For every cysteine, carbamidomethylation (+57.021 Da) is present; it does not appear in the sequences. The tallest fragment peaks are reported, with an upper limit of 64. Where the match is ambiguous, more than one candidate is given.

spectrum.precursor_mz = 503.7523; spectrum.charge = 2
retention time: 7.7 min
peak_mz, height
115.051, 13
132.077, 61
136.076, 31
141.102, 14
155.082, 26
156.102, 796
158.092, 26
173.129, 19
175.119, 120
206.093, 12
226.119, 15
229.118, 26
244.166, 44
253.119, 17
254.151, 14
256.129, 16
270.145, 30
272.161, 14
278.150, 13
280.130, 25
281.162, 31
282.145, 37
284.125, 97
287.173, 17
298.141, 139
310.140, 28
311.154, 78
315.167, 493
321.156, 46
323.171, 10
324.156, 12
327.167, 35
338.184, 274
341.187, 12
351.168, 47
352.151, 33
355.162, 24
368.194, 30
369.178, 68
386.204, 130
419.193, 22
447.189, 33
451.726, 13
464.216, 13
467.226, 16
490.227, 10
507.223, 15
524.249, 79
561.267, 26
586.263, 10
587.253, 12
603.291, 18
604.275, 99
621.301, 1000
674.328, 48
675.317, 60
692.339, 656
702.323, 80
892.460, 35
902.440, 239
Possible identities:
  NK(lac)APGEYR (prob. 0.75)
Peaks accounted for: imm(Y) (136.08), internal PG (155.08), y1-NH3 (158.09), y1 (175.12), internal APG (226.12), internal K(lac)A-CO (244.17), internal K(lac)A (272.16), internal PGE (284.13), a2 (287.17), b2-NH3 (298.14), y5^2 (311.15), b2 (315.17), y2-NH3 (321.16), y2 (338.18), internal APGE (355.16), b3-H2O (368.19), b3-NH3 (369.18), b3 (386.20), internal PGEY (447.19), y3 (467.23), y4-NH3 (507.22), y4 (524.25), y5-H2O (603.29), y5-NH3 (604.28), y5 (621.30), y6-H2O (674.33), y6-NH3 (675.32), y6 (692.34), y7 (892.46)

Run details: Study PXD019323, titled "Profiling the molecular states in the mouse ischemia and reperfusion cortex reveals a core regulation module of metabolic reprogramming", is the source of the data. The biological material was derived from Mus musculus. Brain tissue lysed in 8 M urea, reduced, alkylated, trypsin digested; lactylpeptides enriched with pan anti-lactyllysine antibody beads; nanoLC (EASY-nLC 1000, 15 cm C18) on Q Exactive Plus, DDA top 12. Digested with trypsin. Instrument: Q Exactive Plus (fragmentation by HCD).